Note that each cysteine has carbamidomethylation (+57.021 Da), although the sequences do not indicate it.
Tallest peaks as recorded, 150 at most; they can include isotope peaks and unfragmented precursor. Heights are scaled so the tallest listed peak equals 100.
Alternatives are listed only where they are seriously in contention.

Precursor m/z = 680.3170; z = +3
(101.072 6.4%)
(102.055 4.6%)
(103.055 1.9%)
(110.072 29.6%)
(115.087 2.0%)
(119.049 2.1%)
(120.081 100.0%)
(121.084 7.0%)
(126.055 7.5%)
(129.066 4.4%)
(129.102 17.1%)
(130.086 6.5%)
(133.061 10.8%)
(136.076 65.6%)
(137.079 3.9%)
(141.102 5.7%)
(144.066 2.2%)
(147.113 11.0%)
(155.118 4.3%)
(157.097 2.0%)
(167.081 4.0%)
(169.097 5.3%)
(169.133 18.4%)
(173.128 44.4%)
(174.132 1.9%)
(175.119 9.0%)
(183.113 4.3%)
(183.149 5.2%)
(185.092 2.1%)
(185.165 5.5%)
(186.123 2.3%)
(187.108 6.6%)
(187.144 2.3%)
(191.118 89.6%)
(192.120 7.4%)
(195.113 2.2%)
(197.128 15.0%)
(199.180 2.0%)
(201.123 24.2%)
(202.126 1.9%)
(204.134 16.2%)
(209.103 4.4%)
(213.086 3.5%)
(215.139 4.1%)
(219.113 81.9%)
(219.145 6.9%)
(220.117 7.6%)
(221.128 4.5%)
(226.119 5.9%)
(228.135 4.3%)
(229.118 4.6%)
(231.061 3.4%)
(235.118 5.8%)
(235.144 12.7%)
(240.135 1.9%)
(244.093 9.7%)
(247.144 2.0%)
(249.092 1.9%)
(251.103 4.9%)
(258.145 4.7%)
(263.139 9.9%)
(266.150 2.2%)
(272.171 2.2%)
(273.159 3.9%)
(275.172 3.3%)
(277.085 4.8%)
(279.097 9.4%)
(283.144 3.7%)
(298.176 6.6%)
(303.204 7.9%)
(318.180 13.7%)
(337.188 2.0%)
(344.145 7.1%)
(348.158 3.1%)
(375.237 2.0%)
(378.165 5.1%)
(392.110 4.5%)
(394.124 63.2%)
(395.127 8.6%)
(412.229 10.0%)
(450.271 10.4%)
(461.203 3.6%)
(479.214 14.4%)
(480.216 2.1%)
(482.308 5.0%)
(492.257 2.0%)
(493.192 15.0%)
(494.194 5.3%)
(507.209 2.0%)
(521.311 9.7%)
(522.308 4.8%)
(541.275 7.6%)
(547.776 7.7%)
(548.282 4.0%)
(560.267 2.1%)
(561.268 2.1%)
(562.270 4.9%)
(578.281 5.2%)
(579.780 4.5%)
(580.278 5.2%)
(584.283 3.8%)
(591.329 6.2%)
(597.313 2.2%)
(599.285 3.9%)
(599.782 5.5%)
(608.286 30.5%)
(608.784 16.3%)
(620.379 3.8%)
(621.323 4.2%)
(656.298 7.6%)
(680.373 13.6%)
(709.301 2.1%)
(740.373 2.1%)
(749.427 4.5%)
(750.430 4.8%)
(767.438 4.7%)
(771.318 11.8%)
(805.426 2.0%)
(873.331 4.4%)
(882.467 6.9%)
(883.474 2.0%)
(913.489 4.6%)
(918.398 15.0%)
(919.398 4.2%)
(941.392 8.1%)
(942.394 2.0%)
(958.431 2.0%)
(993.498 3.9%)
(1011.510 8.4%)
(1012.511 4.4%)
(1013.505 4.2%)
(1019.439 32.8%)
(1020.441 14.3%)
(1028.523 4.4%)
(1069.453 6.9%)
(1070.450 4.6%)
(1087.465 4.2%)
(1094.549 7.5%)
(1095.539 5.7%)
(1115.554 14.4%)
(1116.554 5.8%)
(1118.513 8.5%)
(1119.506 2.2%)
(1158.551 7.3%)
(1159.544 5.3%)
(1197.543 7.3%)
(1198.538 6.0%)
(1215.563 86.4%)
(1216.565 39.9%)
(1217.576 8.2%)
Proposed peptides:
1. AFVYDDIPVTFDDEHQK	very strong
Formula: C93H131N21O31
Theoretical neutral mass: 2037.9320 Da
Precursor mass error: -1.4 ppm
Intensity explained: 70%
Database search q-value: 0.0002
Measured neutral mass: 2037.929 Da
Order not fixed by the main ion series: A1-F2, Y4-I7
Peak assignments: 147.113 y1, 275.172 y2, 412.229 y3, 541.275 y4, 656.298 y5, 771.318 y6, 918.398 y7, 1019.439 y8, 1118.513 y9, 1215.563 y10, 608.286 y10++, 219.113 b2, 318.180 b3, 129.102 y1-H2O, 130.086 y1-NH3, 258.145 y2-NH3, 1197.543 y10-H2O, 599.285 y10-H2O++, 191.118 a2, 169.133 internal-PV-CO, 173.128 internal-VT-CO, 183.113 internal-VT-H2O, 197.128 internal-PV, 201.123 internal-VT, 229.118 internal-DI, 231.061 internal-DD, 235.144 internal-VY-CO, 247.144 internal-FV, 251.103 internal-YD-CO, 263.139 internal-VY, 279.097 internal-YD, 298.176 internal-PVT, 344.145 internal-DDI, 378.165 internal-VYD, 394.124 internal-YDD, 493.192 internal-VYDD, 507.209 internal-YDDI, 560.267 internal-PVTFD, 101.072 imm Q, 102.055 imm E, 110.072 imm H, 120.081 imm F, 136.076 imm Y, 121.084 imm F M+1, 137.079 imm Y M+1, 174.132 internal-VT-CO M+1, 192.120 a2 M+1, 202.126 internal-VT M+1, 220.117 b2 M+1, 395.127 internal-YDD M+1, 494.194 internal-VYDD M+1, 599.782 y10-H2O++ M+1, 608.784 y10++ M+1, 919.398 y7 M+1, 1020.441 y8 M+1, 1198.538 y10-H2O M+1, 1216.565 y10 M+1, 1217.576 y10 M+2

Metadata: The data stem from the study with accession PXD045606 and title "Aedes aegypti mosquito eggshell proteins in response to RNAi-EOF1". The biological material was derived from Aedes aegypti aegypti. Experimental condition: material: eggshell from mature ovarian follicles; extract: 6 M guanidine hydrochloride extraction, gel band; time: 4 days after blood meal. Protease for the digest: trypsin. Data acquired on Q Exactive Plus.